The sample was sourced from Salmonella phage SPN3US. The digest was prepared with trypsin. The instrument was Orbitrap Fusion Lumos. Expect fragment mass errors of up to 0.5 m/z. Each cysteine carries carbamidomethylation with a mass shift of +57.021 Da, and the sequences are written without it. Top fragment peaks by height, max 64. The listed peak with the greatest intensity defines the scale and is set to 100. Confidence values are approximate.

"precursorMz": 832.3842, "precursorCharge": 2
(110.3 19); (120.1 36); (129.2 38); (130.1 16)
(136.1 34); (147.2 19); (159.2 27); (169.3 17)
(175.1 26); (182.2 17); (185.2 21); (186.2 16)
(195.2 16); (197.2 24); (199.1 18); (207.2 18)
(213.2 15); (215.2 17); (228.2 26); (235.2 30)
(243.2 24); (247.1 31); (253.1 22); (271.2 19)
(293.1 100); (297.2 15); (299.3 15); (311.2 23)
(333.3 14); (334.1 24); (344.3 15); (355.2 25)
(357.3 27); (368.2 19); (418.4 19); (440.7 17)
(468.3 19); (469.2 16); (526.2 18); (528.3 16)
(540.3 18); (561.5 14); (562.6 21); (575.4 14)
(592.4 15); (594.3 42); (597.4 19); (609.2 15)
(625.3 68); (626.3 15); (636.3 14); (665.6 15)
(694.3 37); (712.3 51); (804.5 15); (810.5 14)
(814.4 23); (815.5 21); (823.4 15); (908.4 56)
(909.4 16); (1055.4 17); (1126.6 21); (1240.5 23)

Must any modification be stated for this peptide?
None to report.

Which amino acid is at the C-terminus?
Tyrosine (Y).

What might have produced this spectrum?
- DHDTGVSPVFAGGIEY (prob. 99%)

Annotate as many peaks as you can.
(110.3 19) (?); (120.1 36) (F immonium); (129.2 38) (?); (130.1 16) (?)
(136.1 34) (Y immonium); (147.2 19) (?); (159.2 27) (?); (169.3 17) (?)
(175.1 26) (?); (182.2 17) (y_1); (185.2 21) (?); (186.2 16) (?)
(195.2 16) (?); (197.2 24) (?); (199.1 18) (?); (207.2 18) (?)
(213.2 15) (?); (215.2 17) (?); (228.2 26) (?); (235.2 30) (?)
(243.2 24) (?); (247.1 31) (?); (253.1 22) (b_2); (271.2 19) (?)
(293.1 100) (y_2-H2O); (297.2 15) (?); (299.3 15) (?); (311.2 23) (y_2)
(333.3 14) (?); (334.1 24) (?); (344.3 15) (?); (355.2 25) (?)
(357.3 27) (?); (368.2 19) (b_3); (418.4 19) (?); (440.7 17) (?)
(468.3 19) (?); (469.2 16) (?); (526.2 18) (b_5); (528.3 16) (b_10++)
(540.3 18) (?); (561.5 14) (?); (562.6 21) (?); (575.4 14) (?)
(592.4 15) (?); (594.3 42) (?); (597.4 19) (?); (609.2 15) (y_6)
(625.3 68) (b_6); (626.3 15) (b_6 M+1); (636.3 14) (?); (665.6 15) (?)
(694.3 37) (b_7-H2O); (712.3 51) (b_7); (804.5 15) (?); (810.5 14) (?)
(814.4 23) (?); (815.5 21) (?); (823.4 15) (parent-H2O++); (908.4 56) (b_9)
(909.4 16) (b_9 M+1); (1055.4 17) (b_10); (1126.6 21) (b_11); (1240.5 23) (b_13)

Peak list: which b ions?
b2, b3, b5, b6, b7, b9, b10, b11 and b13.

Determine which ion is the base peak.
The identity of the m/z 293.1 peak is y_2-H2O: the last 2 residues (EY), charge 1+ after loss of water.

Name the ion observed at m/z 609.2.
m/z 609.2 is assigned as y_6, that is, the last 6 residues (AGGIEY), charge 1+.